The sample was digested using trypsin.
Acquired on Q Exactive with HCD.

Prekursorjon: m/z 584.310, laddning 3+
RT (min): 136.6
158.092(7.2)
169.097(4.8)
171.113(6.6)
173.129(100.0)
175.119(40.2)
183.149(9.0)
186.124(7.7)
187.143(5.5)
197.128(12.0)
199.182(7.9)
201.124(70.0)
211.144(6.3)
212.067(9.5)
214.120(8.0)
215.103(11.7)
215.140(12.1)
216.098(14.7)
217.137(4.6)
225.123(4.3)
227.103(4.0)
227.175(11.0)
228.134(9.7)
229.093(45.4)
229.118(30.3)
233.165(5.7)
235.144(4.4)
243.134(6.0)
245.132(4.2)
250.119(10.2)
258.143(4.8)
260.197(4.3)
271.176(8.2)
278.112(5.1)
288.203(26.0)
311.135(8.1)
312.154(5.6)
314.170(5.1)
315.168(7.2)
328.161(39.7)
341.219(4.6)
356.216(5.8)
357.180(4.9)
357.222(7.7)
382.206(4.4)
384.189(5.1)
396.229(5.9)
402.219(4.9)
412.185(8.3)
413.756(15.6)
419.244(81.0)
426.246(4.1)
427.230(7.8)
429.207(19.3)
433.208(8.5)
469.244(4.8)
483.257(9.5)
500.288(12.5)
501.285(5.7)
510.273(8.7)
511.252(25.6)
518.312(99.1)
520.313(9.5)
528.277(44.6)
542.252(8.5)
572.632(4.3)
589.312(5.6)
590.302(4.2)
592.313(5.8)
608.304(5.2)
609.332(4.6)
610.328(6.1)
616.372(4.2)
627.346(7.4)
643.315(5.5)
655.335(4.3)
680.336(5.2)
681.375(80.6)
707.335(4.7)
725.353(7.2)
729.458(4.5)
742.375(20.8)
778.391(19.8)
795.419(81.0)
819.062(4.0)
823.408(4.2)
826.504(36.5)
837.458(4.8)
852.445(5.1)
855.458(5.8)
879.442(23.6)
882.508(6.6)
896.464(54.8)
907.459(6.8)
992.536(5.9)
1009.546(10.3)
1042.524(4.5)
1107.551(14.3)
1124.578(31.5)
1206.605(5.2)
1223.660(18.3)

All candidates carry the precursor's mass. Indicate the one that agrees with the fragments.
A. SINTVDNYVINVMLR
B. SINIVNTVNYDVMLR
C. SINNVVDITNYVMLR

SINNVVDITNYVMLR, listed as C.

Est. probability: 0.99
Marked peaks:
158.092,y1-NH3
173.129,a2
175.119,y1
186.124,internal NV-CO
187.143,internal IT-CO
197.128,internal IT-H2O
201.124,b2
214.120,internal NV
215.103,internal VD
215.140,internal IT
216.098,internal TN
217.137,internal ML-CO
228.134,internal IN
229.093,internal NN
229.118,internal DI
245.132,internal ML
250.119,internal NY-CO
271.176,y2-NH3
278.112,internal NY
288.203,y2
314.170,internal VVD
315.168,b3
328.161,internal NNV
402.219,y3-NH3
412.185,b4-NH3
419.244,y3
427.230,internal NNVV
429.207,b4
501.285,y4-NH3
511.252,b5-NH3
518.312,y4
528.277,b5
609.332,b6-H2O
627.346,b6
681.375,y5
725.353,b7-NH3
742.375,b7
778.391,y6-NH3
795.419,y6
855.458,b8
879.442,y7-NH3
896.464,y7
1009.546,y8
1107.551,y9-NH3
1124.578,y9